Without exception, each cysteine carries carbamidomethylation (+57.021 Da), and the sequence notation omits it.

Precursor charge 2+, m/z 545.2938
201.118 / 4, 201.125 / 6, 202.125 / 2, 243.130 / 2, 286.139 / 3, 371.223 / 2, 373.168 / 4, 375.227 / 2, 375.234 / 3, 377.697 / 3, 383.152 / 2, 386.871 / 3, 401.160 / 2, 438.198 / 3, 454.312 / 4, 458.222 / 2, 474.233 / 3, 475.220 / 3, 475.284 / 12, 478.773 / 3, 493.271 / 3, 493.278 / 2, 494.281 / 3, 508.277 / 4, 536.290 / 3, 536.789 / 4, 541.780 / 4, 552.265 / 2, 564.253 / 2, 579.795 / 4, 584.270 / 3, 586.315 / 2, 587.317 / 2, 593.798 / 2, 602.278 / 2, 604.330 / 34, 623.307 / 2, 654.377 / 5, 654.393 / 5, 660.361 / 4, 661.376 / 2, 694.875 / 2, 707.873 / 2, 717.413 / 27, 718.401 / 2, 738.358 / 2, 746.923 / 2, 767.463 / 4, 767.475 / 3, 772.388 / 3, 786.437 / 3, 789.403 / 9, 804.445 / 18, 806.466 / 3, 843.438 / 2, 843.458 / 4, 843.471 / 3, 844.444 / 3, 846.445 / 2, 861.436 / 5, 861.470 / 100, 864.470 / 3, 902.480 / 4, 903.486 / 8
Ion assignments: 475.284 [y(4)], 604.330 [y(5) +E], 717.413 [y(6) +L], 804.445 [y(7) +S], 861.470 [y(8) +G], 286.139 [b(3) +DLG], 373.168 [b(4) +S], 586.315 [y(5)-H2O], 786.437 [y(7)-H2O], 843.458 [y(8)-H2O], 844.444 [y(8)-NH3], 478.773 [y(9)-H2O 2+], 201.125 [a(2)], 536.290 [prec-H2O 2+], 458.222 [int. LESQ], 202.125 [a(2) isotope]
First choice: DLGSLESQLK
Match confidence: 0.99
Other contenders: none close
Chemical formula: C46H80N12O18
Theoretical neutral mass: 1088.5714 Da
Error: +1.6 ppm
Organism: Candidatus Lokiarchaeum
Neutral mass: 1088.573 Da

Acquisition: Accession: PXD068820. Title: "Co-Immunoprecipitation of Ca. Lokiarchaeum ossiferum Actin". Species of origin: Candidatus Lokiarchaeum ossiferum. Sample conditions: material: formaldehyde-crosslinked cell lysate; treatment: anti-Lokiactin antibody pull-down; extract: immunoprecipitation, on-bead digest. The protein sample was treated with trypsin for digestion. Spectrometer: timsTOF HT.